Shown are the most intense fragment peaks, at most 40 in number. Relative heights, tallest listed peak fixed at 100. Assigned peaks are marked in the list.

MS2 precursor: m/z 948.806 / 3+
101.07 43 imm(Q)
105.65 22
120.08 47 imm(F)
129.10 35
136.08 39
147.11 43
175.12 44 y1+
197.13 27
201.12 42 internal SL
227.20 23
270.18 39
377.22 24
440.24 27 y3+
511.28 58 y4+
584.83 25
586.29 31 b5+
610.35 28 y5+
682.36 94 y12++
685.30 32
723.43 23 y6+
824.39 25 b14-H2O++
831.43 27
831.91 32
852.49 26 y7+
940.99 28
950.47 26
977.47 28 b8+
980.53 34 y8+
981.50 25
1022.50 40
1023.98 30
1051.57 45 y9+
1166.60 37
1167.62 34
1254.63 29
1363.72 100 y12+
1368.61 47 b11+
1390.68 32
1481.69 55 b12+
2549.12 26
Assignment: DNSLRPFM[Oxidation]FDELPSQAQELVAQHR (prob. 90%)
Modifications: oxidation on M8; Monoisotopic mass: 2843.3661 Da; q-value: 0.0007; Source protein: Small ribosomal subunit protein mS35 (RSM24, Q03976); Residues: 126-149; Precursor neutral mass: 2843.396 Da; Residues whose order the peaks leave open: D1-R5, P6-M8, F9-E11, P13-Q15, Q22-H23

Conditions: This sample is of Saccharomyces cerevisiae origin. Digested with trypsin. For these spectra the fragmentation method was HCD.